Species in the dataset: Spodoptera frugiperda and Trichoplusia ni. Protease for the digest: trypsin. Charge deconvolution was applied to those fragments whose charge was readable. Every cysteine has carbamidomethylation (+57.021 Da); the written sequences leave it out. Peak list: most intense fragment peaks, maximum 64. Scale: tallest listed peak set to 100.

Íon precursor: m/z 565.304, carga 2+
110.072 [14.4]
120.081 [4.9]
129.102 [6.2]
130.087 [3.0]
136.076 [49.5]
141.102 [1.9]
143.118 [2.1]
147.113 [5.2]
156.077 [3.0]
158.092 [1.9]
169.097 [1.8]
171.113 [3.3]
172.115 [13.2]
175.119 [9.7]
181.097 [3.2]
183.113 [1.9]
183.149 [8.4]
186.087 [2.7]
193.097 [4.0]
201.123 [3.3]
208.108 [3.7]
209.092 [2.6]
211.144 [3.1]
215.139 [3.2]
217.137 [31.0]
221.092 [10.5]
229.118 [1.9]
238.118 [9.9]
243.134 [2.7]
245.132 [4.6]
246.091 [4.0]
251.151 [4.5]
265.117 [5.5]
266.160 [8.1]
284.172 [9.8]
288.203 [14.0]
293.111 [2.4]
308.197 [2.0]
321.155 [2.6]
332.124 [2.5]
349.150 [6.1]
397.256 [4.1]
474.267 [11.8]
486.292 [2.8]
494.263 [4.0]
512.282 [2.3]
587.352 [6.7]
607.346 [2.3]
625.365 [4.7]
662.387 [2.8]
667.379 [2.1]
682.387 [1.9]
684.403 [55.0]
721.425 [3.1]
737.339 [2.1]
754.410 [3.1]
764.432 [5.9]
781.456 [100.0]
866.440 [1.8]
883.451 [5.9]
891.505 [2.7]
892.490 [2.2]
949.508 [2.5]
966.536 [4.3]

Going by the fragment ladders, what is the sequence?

Precursor m/z 565.304 at 2+ works out to 1128.593 Da neutral mass.

y series, reading in from the C-terminus, initial value water plus a proton (19.018):
y1 175.119: +156.101 = R
y2 288.203: +113.084 = L/I
y ion 474.267: +186.064 = a gap (could be W, or A + D, or E + G, in either order)
y ion 587.352: +113.085 = L/I
y ion 684.403: +97.051 = P
y ion 781.456: +97.053 = P
y ion 966.536: +185.080 = a gap (could be A + N, or G + Q, in either order)
From the final y ion to the whole peptide (MH+): 163.06 = Y

The b series is read from the N-terminus and starts from a proton (1.007):
b2 221.092: +220.085 = a gap (could be G + Y, in either order)
b3 349.150: +128.058 = Q

b 221.092 plus y 966.536 differs from the neutral mass plus two protons by 57.02 = G

Together the steps give YGQPPL{186.064}LR, with each open stretch written as its mass. Any L could be I.

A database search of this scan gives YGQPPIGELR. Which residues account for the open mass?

Gap 186.064 -> GE (186.064)
Total: 1128.593 Da calculated, 1128.593 Da from the precursor.

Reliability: 99%
Assignments: y1 (175.12); y2 (288.20); y4 (474.27); y5 (587.35); y6 (684.40); y7 (781.46); y9 (966.54); b2 (221.09); b3 (349.15); y1-NH3 (158.09); y6-NH3 (667.38); y7-NH3 (764.43); y8-H2O (891.51); y8-NH3 (892.49); y9-NH3 (949.51); b3-NH3 (332.12); a2 (193.10); a3 (321.16); internal-IG-CO (143.12); internal-IG (171.11); internal-PI-CO (183.15); internal-GQ (186.09); internal-PI (211.14); internal-EL-CO (215.14); internal-EL (243.13); internal-PPI (308.20); internal-PPIGE (494.26); internal-PPIGEL (607.35); Y immonium (136.08)